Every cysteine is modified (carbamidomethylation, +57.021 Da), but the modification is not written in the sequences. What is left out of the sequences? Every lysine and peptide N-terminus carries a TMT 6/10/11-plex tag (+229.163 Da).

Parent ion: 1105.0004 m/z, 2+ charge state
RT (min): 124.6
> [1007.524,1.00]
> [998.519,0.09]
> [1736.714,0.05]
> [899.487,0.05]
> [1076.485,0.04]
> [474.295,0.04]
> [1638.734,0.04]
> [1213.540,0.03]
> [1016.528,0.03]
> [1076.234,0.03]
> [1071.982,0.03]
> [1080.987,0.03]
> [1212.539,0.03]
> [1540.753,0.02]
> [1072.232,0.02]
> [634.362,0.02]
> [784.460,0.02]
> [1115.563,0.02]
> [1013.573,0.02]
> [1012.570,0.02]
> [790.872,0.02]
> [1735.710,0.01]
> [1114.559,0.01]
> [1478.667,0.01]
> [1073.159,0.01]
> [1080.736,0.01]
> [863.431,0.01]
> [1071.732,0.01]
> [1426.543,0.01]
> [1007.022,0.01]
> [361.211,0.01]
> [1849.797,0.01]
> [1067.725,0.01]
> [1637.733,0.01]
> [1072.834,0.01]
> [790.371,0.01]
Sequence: MLPNVDIS[Phospho]S[Phospho]NDEEK
Match probability: 90%
Next best: none
Calculated mass: 2207.9828 Da
Explained intensity: 15%
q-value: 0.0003
Identified fragments: 899.487 = b(6) | 474.295 = b(2) | 1213.540 = y(8)-H3PO4 isotope | 1212.539 = y(8)-H3PO4 | 634.362 = y(3) | 784.460 = b(5) | 1013.573 = b(7) isotope | 1012.570 = b(7) | 1735.710 = y(12) | 863.431 = y(5) | 361.211 = b(1) | 1637.733 = y(12)-H3PO4

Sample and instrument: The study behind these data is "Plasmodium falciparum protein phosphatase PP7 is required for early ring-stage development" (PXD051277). Sample source (organism): Plasmodium falciparum 3D7. Recorded for this sample: strain: 3D7 DiCre PP7-HA:loxP; material: schizonts (saponin-lysed parasite pellet); medium: RPMI 1640 with Albumax II in human erythrocytes; extract: SMOAC phosphopeptide enrichment, basic reversed-phase fractionation; tmt channels: vehicle (DMSO) vs rapamycin-induced PP7 disruption, 5 each; fraction: fraction 4. The protease here was trypsin. Instrument and fragmentation method: Orbitrap Eclipse, CID.